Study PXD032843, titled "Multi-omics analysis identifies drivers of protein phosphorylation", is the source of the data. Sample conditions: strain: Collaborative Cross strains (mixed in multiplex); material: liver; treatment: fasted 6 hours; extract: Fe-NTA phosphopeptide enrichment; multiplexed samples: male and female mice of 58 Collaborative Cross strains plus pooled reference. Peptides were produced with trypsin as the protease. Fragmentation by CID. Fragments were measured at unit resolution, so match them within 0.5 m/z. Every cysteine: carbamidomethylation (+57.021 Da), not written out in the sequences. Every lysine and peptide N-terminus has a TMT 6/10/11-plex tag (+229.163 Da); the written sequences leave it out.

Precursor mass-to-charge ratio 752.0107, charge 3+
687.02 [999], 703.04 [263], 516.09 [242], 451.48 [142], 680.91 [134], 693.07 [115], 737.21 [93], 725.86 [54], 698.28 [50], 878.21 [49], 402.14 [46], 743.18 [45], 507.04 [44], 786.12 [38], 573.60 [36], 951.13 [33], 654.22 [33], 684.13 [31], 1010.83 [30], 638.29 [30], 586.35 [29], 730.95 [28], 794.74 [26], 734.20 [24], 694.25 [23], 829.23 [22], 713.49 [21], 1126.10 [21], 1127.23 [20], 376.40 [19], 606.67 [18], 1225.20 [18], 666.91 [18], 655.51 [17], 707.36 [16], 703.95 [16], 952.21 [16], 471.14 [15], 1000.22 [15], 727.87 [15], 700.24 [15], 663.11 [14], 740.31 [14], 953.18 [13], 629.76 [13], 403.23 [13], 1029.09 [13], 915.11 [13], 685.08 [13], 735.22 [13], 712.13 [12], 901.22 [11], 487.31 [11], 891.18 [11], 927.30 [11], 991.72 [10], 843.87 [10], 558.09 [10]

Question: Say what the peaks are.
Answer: b2 = 402.14; b2 13C = 403.23; y4 2+ = 451.48; y5 2+ = 516.09; y6 2+ = 573.60; b4-H3PO4 = 586.35; b4 = 684.13; b4 13C = 685.08; b10 2+ = 725.86; y9-H3PO4 2+ = 737.21; y9 2+ = 786.12; y10-H3PO4 2+ = 794.74; y11-H3PO4 2+ = 878.21

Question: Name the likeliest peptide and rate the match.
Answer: GDS(ph)DS(ph)EEDEPAKK, 99%

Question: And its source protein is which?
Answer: Papillary Renal Cell carcinoma (Translocation-associated) (Prcc, Q9EQC8), residues 155 to 167.

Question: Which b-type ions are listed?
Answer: b2, b4 and b10.

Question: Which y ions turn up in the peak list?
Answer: y4, y5, y6 and y9.